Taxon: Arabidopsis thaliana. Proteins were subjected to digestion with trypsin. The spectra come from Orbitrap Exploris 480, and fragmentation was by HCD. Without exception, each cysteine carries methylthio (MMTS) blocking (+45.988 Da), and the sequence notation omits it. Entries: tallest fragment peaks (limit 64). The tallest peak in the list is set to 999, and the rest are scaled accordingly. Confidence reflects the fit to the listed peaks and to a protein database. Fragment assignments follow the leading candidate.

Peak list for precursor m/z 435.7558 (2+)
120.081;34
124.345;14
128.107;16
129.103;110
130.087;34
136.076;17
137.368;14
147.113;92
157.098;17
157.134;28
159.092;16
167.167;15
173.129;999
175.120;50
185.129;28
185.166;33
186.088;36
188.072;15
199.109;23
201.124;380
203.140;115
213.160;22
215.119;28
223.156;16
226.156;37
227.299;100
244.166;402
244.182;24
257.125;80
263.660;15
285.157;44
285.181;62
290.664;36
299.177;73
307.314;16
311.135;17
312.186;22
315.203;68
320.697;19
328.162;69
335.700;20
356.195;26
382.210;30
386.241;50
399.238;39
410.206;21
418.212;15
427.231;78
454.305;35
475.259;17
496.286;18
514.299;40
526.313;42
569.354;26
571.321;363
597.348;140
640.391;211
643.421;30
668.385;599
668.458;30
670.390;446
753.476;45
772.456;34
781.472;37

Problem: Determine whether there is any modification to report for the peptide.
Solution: No, there is none to report.

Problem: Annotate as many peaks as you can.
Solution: {"y1-H2O": 129.103, "y1-NH3": 130.087, "y1": 147.113, "int. VG": 157.098, "a2": 173.129, "int. LV-CO": 185.166, "int. GQ": 186.088, "b2": 201.124, "int. LV": 213.160, "y2-H2O": 226.156, "y2": 244.166, "int. GQA": 257.125, "int. VGQ": 285.157, "y3": 315.203, "int. GQAA": 328.162, "y7++": 335.700, "int. VGQA": 356.195, "y4": 386.241, "y5": 514.299, "y6": 571.321, "y7": 670.390}

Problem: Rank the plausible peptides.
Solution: SLVGQAAPK
Match confidence: 0.99
Not ruled out: -

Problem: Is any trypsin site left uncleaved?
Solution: It has none.

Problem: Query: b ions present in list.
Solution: b2.

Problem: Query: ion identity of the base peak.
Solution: Peak at m/z 173.129, assigned a2: the first 2 residues (SL), charge 1+, minus CO.

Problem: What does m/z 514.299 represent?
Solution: Peak m/z 514.299 -> y5: the last 5 residues (QAAPK), charge 1+.